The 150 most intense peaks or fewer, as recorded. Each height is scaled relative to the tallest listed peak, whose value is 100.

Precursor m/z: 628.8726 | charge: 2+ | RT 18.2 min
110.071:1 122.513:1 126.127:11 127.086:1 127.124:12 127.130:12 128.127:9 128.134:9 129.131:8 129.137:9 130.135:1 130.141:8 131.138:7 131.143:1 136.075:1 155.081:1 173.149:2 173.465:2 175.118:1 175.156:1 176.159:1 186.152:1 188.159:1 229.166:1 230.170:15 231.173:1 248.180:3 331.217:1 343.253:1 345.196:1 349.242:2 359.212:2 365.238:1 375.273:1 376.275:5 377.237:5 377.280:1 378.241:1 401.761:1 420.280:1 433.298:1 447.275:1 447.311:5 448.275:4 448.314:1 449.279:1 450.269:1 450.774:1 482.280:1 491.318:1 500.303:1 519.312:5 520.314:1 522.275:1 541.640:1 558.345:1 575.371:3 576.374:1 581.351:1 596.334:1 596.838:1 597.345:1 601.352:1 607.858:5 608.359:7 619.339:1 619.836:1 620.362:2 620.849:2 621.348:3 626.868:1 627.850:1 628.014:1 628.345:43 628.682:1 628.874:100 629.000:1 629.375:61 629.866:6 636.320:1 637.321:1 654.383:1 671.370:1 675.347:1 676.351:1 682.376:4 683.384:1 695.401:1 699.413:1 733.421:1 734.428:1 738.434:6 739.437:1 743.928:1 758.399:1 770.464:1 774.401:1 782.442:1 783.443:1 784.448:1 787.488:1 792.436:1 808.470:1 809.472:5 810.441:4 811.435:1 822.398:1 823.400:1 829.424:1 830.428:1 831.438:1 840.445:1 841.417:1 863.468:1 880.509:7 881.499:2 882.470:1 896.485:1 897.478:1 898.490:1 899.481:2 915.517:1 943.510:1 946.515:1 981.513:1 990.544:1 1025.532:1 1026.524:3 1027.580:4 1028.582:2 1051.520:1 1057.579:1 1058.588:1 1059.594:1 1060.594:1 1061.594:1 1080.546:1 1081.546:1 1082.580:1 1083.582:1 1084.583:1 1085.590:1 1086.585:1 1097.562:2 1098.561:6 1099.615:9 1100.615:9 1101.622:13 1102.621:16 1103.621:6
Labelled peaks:
376.275 → y1
447.311 → y2
575.371 → y3
738.434 → y4
809.472 → y5
880.509 → y6
377.237 → b1
448.275 → b2
519.312 → b3
682.376 → b4
810.441 → b5
558.345 → y3-NH3
863.468 → b6-H2O
349.242 → a1
420.280 → a2
491.318 → a3
654.383 → a4
782.442 → a5
620.362 → parent-NH3^2+
628.874 → parent^2+
136.075 → immonium Y
230.170 → intact tag
126.127 → tag reporter
127.124 → tag reporter
127.130 → tag reporter
128.127 → tag reporter
128.134 → tag reporter
129.131 → tag reporter
129.137 → tag reporter
130.135 → tag reporter
130.141 → tag reporter
131.138 → tag reporter
131.143 → tag reporter
231.173 → intact tag isotope
377.280 → y1 isotope
378.241 → b1 isotope
448.314 → y2 isotope
449.279 → b2 isotope
520.314 → b3 isotope
576.374 → y3 isotope
629.375 → parent^2+ isotope
683.384 → b4 isotope
739.437 → y4 isotope
783.443 → a5 isotope
Proposed peptides:
  [+229.1629]-FAAYQAK[+229.1629] (99%)
PTMs: a TMT 6/10/11-plex tag on the N-terminus and a TMT 6/10/11-plex tag on K7
Calculated monoisotopic mass: 1255.7331 Da
Matched intensity: 62%
Bonds covered: 6 of 6
Neutral mass: 1255.731 Da
Order not fixed by the main ion series: none

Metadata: Source organism: Thermochaetoides thermophila. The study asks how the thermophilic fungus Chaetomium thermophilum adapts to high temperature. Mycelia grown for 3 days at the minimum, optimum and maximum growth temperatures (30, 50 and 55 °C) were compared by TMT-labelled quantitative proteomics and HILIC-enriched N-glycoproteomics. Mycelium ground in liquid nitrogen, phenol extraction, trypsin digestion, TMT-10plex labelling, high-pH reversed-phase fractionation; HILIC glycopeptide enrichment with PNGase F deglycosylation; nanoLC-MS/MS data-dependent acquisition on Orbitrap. Conditions of this sample: strain: CGMCC 3.17990; material: mycelium; medium: CCM medium; time: 3 days growth; temperature: 30, 50 and 55 °C mixed in one TMT set; fraction: 4. Digestion enzyme: trypsin. The spectra come from Q Exactive Plus, and fragmentation was by HCD.